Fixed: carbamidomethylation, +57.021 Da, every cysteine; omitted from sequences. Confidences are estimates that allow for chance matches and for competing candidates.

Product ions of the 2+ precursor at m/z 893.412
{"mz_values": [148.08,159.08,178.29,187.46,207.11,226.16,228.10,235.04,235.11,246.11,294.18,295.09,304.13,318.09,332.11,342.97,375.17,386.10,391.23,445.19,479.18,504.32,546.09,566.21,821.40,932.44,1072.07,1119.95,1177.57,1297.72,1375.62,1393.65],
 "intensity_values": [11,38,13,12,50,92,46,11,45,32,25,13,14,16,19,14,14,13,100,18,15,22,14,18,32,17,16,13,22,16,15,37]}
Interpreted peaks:
  159.08 b2
  207.11 internal SF-CO
  226.16 internal PK
  228.10 b3-H2O
  235.11 internal SF
  246.11 b3
  294.18 y2
  318.09 internal SDD
  332.11 internal SED
  375.17 b4-H2O
  391.23 y3
  445.19 internal SEDL
  479.18 internal FSED
  504.32 y4
  821.40 y7
  932.44 y8-NH3
  1177.57 y10
  1393.65 y12
Match: SASFSEDLQSDDLPKF (99%)
Molecular formula: C78H116N18O30 | Calculated monoisotopic mass: 1784.8105 Da | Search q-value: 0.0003 | From protein: ATP-dependent RNA helicase glh-4 (glh-4, O76743) | Protein positions: 930-945 | Neutral mass: 1784.809 Da | Order not shown by the fragments: S1-A2, S5-E6, D7-Q9, S10-D12, K15-F16

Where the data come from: Biological source: Caenorhabditis elegans. Experimental condition: strain: syp-4::ha(ie29); gfp::cosa-1(meIs8); genotype: HA-tagged SYP-4, GFP-tagged COSA-1; material: meiotic nuclei from germline; time: young adult (48 hours after L1); medium: peptone-enriched nematode growth medium with E. coli OP50; treatment: bait: anti-HA antibody (SYP-4::HA); extract: anti-HA immunoprecipitation, in-gel digestion. Protease: chymotrypsin.